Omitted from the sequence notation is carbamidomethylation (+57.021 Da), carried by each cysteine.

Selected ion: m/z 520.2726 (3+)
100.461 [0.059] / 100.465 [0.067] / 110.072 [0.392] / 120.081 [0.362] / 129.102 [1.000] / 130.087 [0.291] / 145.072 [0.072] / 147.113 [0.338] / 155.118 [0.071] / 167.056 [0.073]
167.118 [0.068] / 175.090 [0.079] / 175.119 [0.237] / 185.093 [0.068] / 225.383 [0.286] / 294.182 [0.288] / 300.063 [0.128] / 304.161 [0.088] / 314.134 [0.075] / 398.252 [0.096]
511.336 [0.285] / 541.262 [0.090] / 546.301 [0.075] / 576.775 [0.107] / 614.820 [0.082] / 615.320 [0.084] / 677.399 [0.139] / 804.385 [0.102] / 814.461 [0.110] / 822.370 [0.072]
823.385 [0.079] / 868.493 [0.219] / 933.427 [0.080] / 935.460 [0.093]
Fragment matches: 147.113 is y1 +K, 294.182 is y2 +F, 677.399 is y7, 814.461 is y8 +H, 614.820 is y12(2+), 541.262 is b11(2+), 576.775 is b12(2+) +A, 129.102 is y1-H2O, 130.087 is y1-NH3, 314.134 is internal PSE, 110.072 is immonium H, 120.081 is immonium F, 615.320 is y12(2+) M+1
Proposed sequence: KMAPSETHGAAAIFK (very high, 99%)
Modifications: none
Elemental formula: C69H111N19O20S
Calculated mass: 1557.7973 Da
Error: -0.9 ppm
Bonds covered: 7 of 14
Source protein: Myoferlin (Myof, Q69ZN7)
Residues: 1066-1080
Taxon: Mus musculus
Residues whose order the peaks leave open: K1-A3, P4-T7, G9-A11

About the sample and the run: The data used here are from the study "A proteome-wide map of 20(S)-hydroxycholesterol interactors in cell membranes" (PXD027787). The sample originates from Mus musculus. Conditions of this sample: strain: NIH3T3; material: cell lysate; extract: biotinylated 20(S)-hydroxycholesterol probe pulldown. The proteins were cleaved with trypsin. The method of fragmentation was HCD.